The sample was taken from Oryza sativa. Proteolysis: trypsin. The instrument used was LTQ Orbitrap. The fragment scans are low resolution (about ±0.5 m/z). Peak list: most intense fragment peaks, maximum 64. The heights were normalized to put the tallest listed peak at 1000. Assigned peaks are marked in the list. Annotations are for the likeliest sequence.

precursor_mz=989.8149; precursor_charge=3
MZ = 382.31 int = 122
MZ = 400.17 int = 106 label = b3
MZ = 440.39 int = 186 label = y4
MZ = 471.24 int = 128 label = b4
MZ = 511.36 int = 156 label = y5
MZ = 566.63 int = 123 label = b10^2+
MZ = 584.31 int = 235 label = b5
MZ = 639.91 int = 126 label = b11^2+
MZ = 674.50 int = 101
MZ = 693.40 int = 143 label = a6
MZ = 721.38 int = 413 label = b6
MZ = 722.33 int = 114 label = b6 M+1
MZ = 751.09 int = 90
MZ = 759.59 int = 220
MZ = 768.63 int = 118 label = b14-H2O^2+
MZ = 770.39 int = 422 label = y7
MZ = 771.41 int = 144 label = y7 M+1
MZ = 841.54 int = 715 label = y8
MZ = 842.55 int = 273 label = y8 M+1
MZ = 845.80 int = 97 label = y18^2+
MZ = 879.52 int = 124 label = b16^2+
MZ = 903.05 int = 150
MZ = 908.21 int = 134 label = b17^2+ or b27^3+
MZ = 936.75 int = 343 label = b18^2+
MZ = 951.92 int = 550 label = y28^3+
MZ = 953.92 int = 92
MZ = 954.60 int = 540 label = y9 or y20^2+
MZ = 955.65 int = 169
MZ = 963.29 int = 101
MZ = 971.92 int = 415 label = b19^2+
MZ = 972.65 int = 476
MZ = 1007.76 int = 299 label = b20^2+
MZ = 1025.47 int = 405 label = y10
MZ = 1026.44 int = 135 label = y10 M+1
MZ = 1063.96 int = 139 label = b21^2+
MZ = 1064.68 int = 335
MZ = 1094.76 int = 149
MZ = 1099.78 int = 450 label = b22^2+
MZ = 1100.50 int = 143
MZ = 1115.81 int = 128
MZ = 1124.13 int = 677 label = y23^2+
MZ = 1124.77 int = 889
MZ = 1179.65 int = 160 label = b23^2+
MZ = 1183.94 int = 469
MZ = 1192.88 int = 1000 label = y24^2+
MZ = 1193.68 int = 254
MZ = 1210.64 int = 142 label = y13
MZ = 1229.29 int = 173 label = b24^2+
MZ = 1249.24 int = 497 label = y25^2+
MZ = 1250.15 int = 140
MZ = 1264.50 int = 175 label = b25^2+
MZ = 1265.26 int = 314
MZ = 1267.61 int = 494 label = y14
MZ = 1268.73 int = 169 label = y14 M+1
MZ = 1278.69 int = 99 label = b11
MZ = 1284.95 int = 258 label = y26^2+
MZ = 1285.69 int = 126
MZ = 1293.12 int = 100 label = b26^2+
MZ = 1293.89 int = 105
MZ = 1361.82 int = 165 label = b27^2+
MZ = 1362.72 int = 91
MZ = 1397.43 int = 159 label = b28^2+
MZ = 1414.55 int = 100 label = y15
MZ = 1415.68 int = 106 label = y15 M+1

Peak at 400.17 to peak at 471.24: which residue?
The distance between the peaks is 71.07, which fits the residue mass of alanine (A), 71.04.

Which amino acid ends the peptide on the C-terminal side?
Arginine (R).

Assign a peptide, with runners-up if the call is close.
DFHALHPIEAFSTSFGGGAALAC[Carbamidomethyl]VAGHAR [99%]

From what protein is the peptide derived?
Os04g0679400 protein (Os04g0679400, A3AYP1), residues 35 to 63 (shared; other genes: 1).

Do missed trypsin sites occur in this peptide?
No missed cleavages.